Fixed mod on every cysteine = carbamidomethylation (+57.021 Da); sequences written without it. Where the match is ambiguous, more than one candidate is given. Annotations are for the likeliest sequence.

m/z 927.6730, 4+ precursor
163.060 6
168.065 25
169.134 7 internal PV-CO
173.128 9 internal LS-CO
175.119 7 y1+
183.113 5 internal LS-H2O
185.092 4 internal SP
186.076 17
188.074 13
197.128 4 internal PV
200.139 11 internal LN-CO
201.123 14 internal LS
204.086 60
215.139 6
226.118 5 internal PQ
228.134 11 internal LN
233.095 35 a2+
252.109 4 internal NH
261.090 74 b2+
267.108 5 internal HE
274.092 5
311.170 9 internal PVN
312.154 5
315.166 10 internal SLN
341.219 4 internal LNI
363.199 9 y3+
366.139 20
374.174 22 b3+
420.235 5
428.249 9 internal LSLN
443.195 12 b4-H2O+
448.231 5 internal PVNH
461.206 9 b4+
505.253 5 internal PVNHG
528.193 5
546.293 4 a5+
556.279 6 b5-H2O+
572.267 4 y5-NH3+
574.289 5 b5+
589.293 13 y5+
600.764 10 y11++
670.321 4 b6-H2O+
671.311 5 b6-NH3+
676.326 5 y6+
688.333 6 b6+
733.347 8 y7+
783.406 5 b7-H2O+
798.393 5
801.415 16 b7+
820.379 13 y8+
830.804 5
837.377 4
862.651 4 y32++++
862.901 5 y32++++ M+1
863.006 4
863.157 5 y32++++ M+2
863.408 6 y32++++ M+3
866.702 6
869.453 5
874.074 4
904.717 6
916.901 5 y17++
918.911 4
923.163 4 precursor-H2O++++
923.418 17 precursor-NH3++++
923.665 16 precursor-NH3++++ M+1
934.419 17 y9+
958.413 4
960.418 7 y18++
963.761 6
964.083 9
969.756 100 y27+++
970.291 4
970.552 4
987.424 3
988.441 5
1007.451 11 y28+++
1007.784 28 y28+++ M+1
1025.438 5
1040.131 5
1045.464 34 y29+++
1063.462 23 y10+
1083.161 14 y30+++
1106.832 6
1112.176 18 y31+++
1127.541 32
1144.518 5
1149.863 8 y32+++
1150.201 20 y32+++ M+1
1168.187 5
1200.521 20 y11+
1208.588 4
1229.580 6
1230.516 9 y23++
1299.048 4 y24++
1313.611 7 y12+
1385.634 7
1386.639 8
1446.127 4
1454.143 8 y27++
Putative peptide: MELSLNIPVNHGPQEESCGSSQLHENSGSPETSR
Posterior probability: 0.99
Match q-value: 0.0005
Neutral mass: 3706.663 Da

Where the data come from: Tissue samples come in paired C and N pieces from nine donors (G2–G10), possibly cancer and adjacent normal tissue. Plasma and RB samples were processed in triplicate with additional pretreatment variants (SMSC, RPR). Digestion: trypsin. MS2 fragmentation method: HCD.